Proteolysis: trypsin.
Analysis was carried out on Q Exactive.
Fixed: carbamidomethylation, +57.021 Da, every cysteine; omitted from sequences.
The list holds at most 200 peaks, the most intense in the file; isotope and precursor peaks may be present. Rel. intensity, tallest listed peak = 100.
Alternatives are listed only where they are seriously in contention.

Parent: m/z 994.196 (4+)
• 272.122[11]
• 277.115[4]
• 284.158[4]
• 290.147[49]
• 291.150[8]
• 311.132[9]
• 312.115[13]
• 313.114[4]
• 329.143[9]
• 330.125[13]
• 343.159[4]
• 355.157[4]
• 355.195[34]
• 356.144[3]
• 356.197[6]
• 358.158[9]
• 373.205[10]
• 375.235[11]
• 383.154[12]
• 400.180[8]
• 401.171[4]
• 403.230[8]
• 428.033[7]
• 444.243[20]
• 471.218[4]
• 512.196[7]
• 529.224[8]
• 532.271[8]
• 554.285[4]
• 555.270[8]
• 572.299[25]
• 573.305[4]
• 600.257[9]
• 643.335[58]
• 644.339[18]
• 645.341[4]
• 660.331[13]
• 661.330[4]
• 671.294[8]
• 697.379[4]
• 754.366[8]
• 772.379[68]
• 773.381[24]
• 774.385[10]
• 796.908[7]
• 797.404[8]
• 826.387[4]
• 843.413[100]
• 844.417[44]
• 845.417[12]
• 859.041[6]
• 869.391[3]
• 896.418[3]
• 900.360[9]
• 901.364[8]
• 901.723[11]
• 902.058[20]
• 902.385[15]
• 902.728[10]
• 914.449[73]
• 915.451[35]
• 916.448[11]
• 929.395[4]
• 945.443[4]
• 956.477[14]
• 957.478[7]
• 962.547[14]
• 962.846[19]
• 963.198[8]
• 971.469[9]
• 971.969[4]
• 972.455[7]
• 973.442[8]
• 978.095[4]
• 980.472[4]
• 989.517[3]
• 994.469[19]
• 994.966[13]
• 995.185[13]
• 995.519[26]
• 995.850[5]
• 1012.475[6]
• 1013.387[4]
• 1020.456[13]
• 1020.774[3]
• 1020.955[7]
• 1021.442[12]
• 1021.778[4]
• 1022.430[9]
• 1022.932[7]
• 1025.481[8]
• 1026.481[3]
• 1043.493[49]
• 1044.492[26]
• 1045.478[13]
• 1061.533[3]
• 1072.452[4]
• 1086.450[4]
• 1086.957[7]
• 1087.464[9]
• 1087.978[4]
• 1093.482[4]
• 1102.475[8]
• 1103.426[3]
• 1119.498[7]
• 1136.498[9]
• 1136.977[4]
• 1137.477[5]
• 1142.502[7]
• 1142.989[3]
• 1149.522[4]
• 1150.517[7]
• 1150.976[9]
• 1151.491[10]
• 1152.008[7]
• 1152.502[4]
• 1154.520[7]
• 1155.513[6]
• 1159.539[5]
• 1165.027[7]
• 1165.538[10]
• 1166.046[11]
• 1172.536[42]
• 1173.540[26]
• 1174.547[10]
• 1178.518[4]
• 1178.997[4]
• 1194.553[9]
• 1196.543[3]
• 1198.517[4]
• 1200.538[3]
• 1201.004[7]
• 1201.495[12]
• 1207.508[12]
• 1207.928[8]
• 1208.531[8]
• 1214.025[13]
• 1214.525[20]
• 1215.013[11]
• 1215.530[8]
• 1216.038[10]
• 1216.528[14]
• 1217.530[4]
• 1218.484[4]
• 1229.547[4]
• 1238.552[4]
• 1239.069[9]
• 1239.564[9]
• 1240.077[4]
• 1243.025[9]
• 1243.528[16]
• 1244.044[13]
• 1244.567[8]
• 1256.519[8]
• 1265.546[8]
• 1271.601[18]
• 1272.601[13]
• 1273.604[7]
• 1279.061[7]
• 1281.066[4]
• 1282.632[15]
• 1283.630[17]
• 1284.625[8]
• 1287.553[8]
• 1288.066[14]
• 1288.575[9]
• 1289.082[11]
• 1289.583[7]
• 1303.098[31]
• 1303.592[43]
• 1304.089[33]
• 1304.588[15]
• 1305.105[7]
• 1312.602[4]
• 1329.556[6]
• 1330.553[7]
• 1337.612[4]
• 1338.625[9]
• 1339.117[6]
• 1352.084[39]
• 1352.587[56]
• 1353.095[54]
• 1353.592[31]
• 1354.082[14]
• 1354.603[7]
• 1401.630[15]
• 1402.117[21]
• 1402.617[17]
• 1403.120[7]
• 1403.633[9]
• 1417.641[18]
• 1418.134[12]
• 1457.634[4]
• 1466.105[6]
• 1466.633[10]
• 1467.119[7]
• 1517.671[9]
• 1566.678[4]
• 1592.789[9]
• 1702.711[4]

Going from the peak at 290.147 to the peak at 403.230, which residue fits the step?
The spacing of 113.083 matches leucine or isoleucine (L/I), whose residue mass is 113.084.

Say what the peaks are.
y3 +EPK = 373.205 | y4 +A = 444.243 | y5 +Q = 572.299 | y6 +A = 643.335 | y7 +E = 772.379 | y8 +A = 843.413 | y9 +A = 914.449 | y10 +E = 1043.493 | y11 +E = 1172.536 | y12 +V = 1271.601 | b3 +FAA = 290.147 | b4 +L = 403.230 | b5 +E = 532.271 | b6 +Q = 660.331 | b17^2 = 1020.456 | b20^2 +EEE = 1214.025 | b21^2 +F = 1287.553 | b22^2 +E = 1352.084 | b22^3 = 901.723 | b25^3 +VEE = 1020.774 | y3-H2O = 355.195 | y5-H2O = 554.285 | y5-NH3 = 555.270 | y7-H2O = 754.366 | y8-NH3 = 826.387 | y10-H2O = 1025.481 | y11-H2O = 1154.520 | b8-NH3 = 869.391 | b14-H3PO4^2 = 796.908 | b17-H3PO4^2 = 971.469 | b20-H3PO4^2 = 1165.027 | b22-H3PO4^2 = 1303.098 | b24-NH3^2 = 1457.634 | a4 = 375.235 | int EAA = 272.122 | int EF = 277.115 | int EAQ-H2O = 311.132 | int EEA-H2O = 312.115 | int EAQ = 329.143 | int EEA = 330.125 | int AAEA = 343.159 | int EQP = 355.157 | int EVE = 358.158 | int AEAQ = 400.180 | b3 isotope = 291.150 | y3-H2O isotope = 356.197 | y5 isotope = 573.305 | y6 isotope = 644.339 | y6 2nd isotope = 645.341 | b6 isotope = 661.330 | y7 isotope = 773.381 | y7 2nd isotope = 774.385 | b14-H3PO4^2 isotope = 797.404 | y8 isotope = 844.417 | y8 2nd isotope = 845.417 | b22^3 isotope = 902.058 | b22^3 2nd isotope = 902.385 | y9 isotope = 915.451 | y9 2nd isotope = 916.448 | b17-H3PO4^2 isotope = 971.969 | b17^2 isotope = 1020.955 | y10-H2O isotope = 1026.481 | y10 isotope = 1044.492 | b20-H3PO4^2 isotope = 1165.538 | b20-H3PO4^2 2nd isotope = 1166.046 | y11 isotope = 1173.540 | y11 2nd isotope = 1174.547 | b20^2 isotope = 1214.525 | y12 isotope = 1272.601 | y12 2nd isotope = 1273.604 | b21^2 isotope = 1288.066 | b21^2 2nd isotope = 1288.575 | b21^2 3rd isotope = 1289.082 | b22-H3PO4^2 isotope = 1303.592 | b22-H3PO4^2 2nd isotope = 1304.089 | b22-H3PO4^2 3rd isotope = 1304.588 | b22^2 isotope = 1352.587 | b22^2 2nd isotope = 1353.095 | b22^2 3rd isotope = 1353.592

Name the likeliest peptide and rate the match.
  FAALEQPEVERRPS(+79.97)PHDEEEFEVEEAAEAQAEPK: very high

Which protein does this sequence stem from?
Microtubule-associated protein (MAP2, F6Y384, Macaca mulatta), residues 1311 to 1344 (not unique: other genes encoding it, 1).

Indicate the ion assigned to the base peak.
m/z 843.413 represents y8, namely the last 8 residues (AEAQAEPK), charge 1+.

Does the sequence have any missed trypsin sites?
Number missed: 1, directly after R11.

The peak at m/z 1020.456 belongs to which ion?
It is b17^2 at m/z 1020.456: the first 17 residues (FAALEQPEVERRPSPHD), charge 2+.